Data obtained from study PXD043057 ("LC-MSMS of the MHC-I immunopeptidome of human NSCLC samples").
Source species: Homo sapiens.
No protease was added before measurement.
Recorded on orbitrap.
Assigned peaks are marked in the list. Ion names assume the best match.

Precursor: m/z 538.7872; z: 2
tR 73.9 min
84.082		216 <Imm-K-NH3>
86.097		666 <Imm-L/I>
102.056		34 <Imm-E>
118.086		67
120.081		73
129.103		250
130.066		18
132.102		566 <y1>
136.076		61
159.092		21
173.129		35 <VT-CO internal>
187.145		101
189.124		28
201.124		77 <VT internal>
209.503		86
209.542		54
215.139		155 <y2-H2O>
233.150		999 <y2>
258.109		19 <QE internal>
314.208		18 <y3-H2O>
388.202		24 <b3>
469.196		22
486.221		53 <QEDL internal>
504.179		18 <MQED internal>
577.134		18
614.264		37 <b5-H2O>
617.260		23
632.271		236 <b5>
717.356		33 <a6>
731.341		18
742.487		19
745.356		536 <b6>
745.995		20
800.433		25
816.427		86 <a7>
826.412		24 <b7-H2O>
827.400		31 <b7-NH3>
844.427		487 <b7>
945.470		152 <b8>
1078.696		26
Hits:
1) KMQEDLVTL | 0.99
Monoisotopic mass: 1075.5583 Da
Precursor mass error: +1.4 ppm
Share of listed intensity explained: 83%
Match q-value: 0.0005
From protein: Voltage-dependent calcium channel subunit alpha-2/delta-1 (CACNA2D1, P54289)
Protein's organism: Homo sapiens
Measured neutral mass: 1075.560 Da
Stretches of unproven order: K1-Q3, E4-D5